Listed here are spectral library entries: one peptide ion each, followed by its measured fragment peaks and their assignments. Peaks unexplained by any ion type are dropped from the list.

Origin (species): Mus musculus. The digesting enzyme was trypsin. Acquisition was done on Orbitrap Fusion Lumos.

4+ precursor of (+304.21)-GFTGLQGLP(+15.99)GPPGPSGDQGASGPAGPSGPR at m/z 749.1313
155.0809, int 6 [internal-GP]
171.0759, int 15 [internal-P(+15.99)G]
175.1184, int 7 [y1]
186.0867, int 7 [internal-QG]
252.1337, int 4 [internal-GPP]
299.1706, int 4 [internal-GLQ]
305.2137, int 6 [whole tag]
357.1397, int 4 [internal-PSGD]
362.2350, int 5 [b1]
365.1811, int 6 [internal-P(+15.99)GPP]
422.2022, int 12 [internal-P(+15.99)GPPG]
496.2508, int 4 [y5-17]
509.3031, int 9 [b2]
513.2771, int 19 [y5]
570.2983, int 28 [y6]
592.3400, int 13 [b3-18]
610.3510, int 12 [b3]
641.3359, int 14 [y7]
649.3612, int 6 [b4-18]
667.3722, int 82 [b4]
738.3880, int 55 [y8]
752.4608, int 13 [a5]
780.4559, int 51 [b5]
795.4093, int 34 [y9]
864.4016, int 5 [y20-18^2]
882.4405, int 42 [y10]
908.5137, int 18 [b6]
953.4766, int 7 [y11]
965.5353, int 100 [b7]
1010.4991, int 27 [y12]
1050.6240, int 10 [a8]
1078.6187, int 22 [b8]
1121.5325, int 8 [y13-17]
1138.5575, int 17 [y13]
1248.6884, int 4 [b10]
1310.6041, int 9 [y15]
1494.6888, int 17 [y17]
1551.7104, int 15 [y18]
1630.7505, int 4 [y19-18]
1648.7634, int 47 [y19]
1745.8158, int 84 [y20]
1802.8362, int 4 [y21]
1915.8857, int 15 [y22]
Assignment confidence: strong, 85%